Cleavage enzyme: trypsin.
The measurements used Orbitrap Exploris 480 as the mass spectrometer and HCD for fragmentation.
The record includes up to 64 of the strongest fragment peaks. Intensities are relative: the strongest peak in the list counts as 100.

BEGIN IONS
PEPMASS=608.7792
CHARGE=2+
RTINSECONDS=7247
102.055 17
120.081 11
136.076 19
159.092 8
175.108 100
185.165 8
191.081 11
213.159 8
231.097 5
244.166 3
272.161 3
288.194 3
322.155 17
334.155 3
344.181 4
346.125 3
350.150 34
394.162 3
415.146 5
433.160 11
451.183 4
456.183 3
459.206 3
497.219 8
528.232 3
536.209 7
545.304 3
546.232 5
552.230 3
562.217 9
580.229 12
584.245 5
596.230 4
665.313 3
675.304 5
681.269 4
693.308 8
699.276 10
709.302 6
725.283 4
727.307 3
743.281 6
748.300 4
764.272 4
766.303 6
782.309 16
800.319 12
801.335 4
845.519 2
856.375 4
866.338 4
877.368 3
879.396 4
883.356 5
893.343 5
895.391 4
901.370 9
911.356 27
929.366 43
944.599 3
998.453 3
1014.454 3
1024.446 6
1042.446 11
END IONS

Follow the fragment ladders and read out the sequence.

Neutral mass 1215.544 Da (precursor m/z 608.7792, 2+).

The b series is read from the N-terminus and starts from a proton (1.007):
b2 350.150: +349.143 = tentatively W + Y, order unknown
b3 497.219: +147.069 = F
b4 584.245: +87.026 = S
b5 699.276: +115.031 = D
b6 800.319: +101.043 = T
b7 929.366: +129.047 = E
b8 1042.446: +113.080 = L/I
The gap from the last b ion to the whole peptide (MH+, less water) is 156.09, which corresponds to tentatively R, or G + V, order unknown

Result: {349.143}FSDTEL{156.09}, incomplete where a mass is shown. I and L are not distinguished.

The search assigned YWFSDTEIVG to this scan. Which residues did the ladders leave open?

- YW: calculated 349.143, observed 349.143
- VG: calculated 156.090, observed 156.09
Total: 1215.545 Da calculated, 1215.544 Da from the precursor.

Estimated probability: 99%
Peak labels: 102.055: imm E; 120.081: imm F; 136.076: imm Y; 159.092: imm W; 175.108: y2; 185.165: int. IV-CO; 213.159: int. IV; 231.097: int. TE; 288.194: y3; 322.155: a2; 334.155: int. WF; 344.181: int. TEI; 346.125: int. DTE; 350.150: b2; 451.183: int. FSDT; 459.206: int. DTEI; 497.219: b3; 536.209: int. WFSD; 584.245: b4; 681.269: b5-H2O; 699.276: b5; 782.309: b6-H2O; 800.319: b6; 901.370: a7; 911.356: b7-H2O; 929.366: b7; 1014.454: a8; 1024.446: b8-H2O; 1042.446: b8